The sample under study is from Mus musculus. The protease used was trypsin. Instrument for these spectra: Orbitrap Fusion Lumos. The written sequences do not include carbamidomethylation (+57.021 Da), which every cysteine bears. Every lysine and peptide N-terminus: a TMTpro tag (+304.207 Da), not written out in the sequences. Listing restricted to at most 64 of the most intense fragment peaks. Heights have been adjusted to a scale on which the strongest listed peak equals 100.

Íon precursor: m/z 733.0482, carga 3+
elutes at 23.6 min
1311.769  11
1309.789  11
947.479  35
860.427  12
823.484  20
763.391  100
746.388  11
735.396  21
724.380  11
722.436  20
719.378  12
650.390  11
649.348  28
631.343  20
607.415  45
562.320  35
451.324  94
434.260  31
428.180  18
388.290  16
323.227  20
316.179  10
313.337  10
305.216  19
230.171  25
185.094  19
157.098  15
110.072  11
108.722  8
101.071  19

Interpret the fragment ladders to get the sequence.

In neutral form, the 3+ precursor at m/z 733.0482 has a mass of 2196.123 Da.

In the y series, reading runs from the C-terminus and begins at water plus a proton (19.018):
y1 451.324: +432.306 = K(+304.21)
y? 607.415: +156.091 = tentatively R, or G + V, order unknown
y? 722.436: +115.021 = D
y? 823.484: +101.048 = T
From the end of the y ladder to the whole peptide (MH+): 1373.65 = residues left unassigned

b ladder, starting at 1.007 for a proton, read from the N-terminus:
b1 434.260: +433.253 = E with the terminal +304.21
b2 562.320: +128.060 = Q
b3 649.348: +87.028 = S
b4 763.391: +114.043 = N
b5 860.427: +97.036 = P
b6 947.479: +87.052 = S

The complement of y 823.484 lies 427.17 from b 947.479: residues left unassigned

From these steps alone: EQSNPS[gap 427.17]TD[gap 156.091]K.

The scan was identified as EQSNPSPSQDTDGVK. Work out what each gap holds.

The gap of 427.17 is PSQD, calculated 427.170.
The gap of 156.091 is GV, calculated 156.090.
The whole peptide comes to 2196.116 Da, against 2196.123 measured.

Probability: 0.99
Interpreted peaks: immonium Q 101.071, internal-GV 157.098, internal-PS 185.094, cleaved tag 305.216, internal-PSQD 428.180, b1 434.260, y1 451.324, b2 562.320, y3 607.415, b3-H2O 631.343, b3 649.348, y4 722.436, a4 735.396, b4 763.391, y5 823.484, b5 860.427, b6 947.479